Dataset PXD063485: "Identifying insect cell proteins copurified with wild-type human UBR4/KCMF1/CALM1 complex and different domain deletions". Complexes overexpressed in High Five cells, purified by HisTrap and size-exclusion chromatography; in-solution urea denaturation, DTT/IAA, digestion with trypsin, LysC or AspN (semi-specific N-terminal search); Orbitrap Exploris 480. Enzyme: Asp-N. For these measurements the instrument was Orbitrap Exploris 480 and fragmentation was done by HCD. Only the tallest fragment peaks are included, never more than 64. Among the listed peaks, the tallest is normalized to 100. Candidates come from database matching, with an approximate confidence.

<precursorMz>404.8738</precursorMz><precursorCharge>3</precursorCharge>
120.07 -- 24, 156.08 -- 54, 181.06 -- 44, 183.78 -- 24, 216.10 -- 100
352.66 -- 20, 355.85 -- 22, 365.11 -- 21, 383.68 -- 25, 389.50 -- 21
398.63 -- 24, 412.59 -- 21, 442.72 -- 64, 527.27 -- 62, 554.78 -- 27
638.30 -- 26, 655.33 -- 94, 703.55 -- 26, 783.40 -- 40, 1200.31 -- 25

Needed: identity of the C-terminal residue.
Histidine, symbol H.

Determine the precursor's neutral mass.
Computed: 1211.600 Da. Method: (m/z − 1.00728) × 3.

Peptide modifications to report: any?
None to report.

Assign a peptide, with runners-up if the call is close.
SQLTQQSQRH (very high, 99%)

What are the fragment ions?
y1+ (156.08) | b2+ (216.10) | y6-NH3++ (383.68) | y7++ (442.72) | y4+ (527.27) | y9-NH3++ (554.78) | y5-NH3+ (638.30) | y5+ (655.33) | y6+ (783.40)

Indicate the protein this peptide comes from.
Protein lingerer-like (LOC113503108, A0A7E5WKS7), residues 303 to 312.

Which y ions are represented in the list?
y1, y4, y5, y6 and y7.

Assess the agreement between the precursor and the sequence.
Calculated m/z: 404.8742; error: -0.9 ppm.